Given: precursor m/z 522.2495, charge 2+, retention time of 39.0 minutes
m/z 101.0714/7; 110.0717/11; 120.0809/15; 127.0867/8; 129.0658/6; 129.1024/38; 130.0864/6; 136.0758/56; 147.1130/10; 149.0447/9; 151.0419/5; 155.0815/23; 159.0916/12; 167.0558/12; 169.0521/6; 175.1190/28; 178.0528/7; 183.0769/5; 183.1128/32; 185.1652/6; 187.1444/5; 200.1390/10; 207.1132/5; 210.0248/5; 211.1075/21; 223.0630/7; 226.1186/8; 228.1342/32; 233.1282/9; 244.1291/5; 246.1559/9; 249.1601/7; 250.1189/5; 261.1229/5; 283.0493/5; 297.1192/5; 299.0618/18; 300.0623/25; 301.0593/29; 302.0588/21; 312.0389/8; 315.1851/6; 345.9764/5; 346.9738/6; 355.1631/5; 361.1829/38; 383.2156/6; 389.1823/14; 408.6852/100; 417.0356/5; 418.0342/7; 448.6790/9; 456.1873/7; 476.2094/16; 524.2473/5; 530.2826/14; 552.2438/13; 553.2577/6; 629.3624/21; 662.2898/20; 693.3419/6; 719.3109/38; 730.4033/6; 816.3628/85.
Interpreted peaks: 175.12 y1, 361.18 y3, 476.21 y4, 662.29 y5, 719.31 y6, 816.36 y7, 408.69 y7++, 228.13 b2, 211.11 b2-NH3, 200.14 a2, 127.09 internal PG-CO, 155.08 internal PG, 456.19 internal PGWD, 159.09 imm(W)
Top hit: LNPGWDGER
Estimated probability: 0.99
Precursor mass error: +1.2 ppm
Share of listed intensity explained: 45%
Bonds covered: 6 of 8
Order taken from the database: L1-N2, G7-E8

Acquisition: The sample was sourced from Felis catus. Recorded for this sample: strain: domestic short hair; material: kidney; health: AA amyloidosis with renal failure; setting: animal shelter. Protein cleavage by trypsin. The instrument was Q Exactive, and the fragmentation method was HCD.